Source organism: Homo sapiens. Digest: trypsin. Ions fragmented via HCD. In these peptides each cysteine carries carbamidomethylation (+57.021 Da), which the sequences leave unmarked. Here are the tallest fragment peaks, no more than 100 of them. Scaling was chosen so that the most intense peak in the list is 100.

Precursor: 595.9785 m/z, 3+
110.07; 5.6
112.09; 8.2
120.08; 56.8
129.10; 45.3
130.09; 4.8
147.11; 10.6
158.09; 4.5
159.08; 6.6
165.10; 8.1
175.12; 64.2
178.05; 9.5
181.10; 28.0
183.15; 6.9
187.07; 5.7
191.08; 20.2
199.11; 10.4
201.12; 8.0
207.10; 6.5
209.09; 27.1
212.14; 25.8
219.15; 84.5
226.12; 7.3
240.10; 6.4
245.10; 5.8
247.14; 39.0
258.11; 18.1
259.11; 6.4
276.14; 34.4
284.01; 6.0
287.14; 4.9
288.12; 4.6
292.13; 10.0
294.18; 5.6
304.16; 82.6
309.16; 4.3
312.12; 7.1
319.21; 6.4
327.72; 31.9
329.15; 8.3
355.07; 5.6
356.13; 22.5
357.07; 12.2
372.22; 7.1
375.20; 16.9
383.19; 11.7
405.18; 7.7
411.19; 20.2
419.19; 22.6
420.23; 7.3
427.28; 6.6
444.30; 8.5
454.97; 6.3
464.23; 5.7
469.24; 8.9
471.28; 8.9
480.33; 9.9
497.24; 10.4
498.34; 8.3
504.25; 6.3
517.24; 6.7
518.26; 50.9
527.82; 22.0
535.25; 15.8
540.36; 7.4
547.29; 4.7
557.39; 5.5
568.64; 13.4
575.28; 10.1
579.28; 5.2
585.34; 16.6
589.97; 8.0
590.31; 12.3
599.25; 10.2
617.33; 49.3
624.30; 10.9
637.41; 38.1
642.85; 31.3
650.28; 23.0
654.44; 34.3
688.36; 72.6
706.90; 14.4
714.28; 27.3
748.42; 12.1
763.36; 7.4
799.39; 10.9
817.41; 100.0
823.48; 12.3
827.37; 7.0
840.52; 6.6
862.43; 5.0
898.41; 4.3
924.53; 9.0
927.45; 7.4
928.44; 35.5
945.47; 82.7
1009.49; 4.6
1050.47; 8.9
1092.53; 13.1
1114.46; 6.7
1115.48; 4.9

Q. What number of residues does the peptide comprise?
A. The peptide is 15 residues long.

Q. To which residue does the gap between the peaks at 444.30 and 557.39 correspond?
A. The observed gap, 113.09, agrees with the residue mass of leucine or isoleucine (L/I), 113.08.

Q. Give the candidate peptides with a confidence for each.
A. EPM[+15.9949]KDDITGEPLIRR, 99%

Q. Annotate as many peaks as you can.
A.
mz,ion
175.12,y1
444.30,y3
557.39,y4
654.44,y5
327.72,y5^2
471.28,y8^2
527.82,y9^2
585.34,y10^2
642.85,y11^2
706.90,y12^2
158.09,y1-NH3
427.28,y3-NH3
540.36,y4-NH3
637.41,y5-NH3
319.21,y5-NH3^2
823.48,y7-NH3
924.53,y8-NH3
209.09,b2-H2O
356.13,b3-H2O
599.25,b5-H2O
714.28,b6-H2O
827.37,b7-H2O
199.11,a2
589.97,precursor-H2O^3
590.31,precursor-NH3^3
288.12,int(TGE)
480.33,int(PLIR)
112.09,R-NH3 immonium